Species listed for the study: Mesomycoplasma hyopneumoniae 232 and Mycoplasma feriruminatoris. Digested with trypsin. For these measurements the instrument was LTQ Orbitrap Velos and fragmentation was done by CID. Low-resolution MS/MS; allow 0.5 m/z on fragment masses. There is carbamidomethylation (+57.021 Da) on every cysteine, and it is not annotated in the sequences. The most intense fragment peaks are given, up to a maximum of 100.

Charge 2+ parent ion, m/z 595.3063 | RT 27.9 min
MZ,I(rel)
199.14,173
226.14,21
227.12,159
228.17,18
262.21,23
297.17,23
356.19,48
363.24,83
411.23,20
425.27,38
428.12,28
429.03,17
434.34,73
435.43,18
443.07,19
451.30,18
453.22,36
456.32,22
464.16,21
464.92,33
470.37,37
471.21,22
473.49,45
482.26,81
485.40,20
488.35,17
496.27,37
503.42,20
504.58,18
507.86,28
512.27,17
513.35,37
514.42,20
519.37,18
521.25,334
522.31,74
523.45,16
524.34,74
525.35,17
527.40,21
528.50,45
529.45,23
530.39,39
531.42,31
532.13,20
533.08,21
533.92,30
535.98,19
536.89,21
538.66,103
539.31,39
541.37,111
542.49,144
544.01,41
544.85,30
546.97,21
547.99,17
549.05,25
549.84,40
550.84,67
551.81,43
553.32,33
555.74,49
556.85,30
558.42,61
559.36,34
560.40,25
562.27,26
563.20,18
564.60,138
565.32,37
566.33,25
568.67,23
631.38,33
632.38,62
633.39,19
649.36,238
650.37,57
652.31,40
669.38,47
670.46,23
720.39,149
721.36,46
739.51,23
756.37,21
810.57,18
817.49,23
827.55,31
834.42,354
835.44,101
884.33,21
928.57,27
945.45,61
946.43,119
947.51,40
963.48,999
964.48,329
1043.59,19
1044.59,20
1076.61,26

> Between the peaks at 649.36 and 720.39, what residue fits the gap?
The residue matching the gap of 71.03 is alanine (A), residue mass 71.04.

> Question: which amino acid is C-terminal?
Lysine, written K.

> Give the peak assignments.
  262.21 y2+ +DK
  363.24 y3+ +T
  434.34 y4+ +A
  521.25 y5+ +S
  649.36 y6+ +Q
  720.39 y7+ +A
  834.42 y8+ +N
  963.48 y9+ +E
  482.26 y9++
  1076.61 y10+ +I
  538.66 y10++
  227.12 b2+ +LI
  356.19 b3+ +E
  470.37 b4+ +N
  541.37 b5+ +A
  669.38 b6+ +Q
  756.37 b7+ +S
  827.55 b8+ +A
  928.57 b9+ +T
  1043.59 b10+ +D
  631.38 y6-H2O+
  945.45 y9-H2O+
  946.43 y9-NH3+
  453.22 b4-NH3+
  524.34 b5-NH3+
  652.31 b6-NH3+
  199.14 a2+
  513.35 a5+
  435.43 y4+ iso1
  522.31 y5+ iso1
  525.35 b5-NH3+ iso1
  650.37 y6+ iso1
  670.46 b6+ iso1
  721.36 y7+ iso1
  835.44 y8+ iso1
  947.51 y9-NH3+ iso1
  964.48 y9+ iso1

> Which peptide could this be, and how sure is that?
LIENAQSATDK (prob. 99%)

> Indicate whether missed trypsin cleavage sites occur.
None.

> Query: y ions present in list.
y2, y3, y4, y5, y6, y7, y8, y9 and y10.

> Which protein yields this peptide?
ATP-dependent zinc metalloprotease FtsH (ftsH, Q601M7, Mesomycoplasma hyopneumoniae), residues 48 to 58.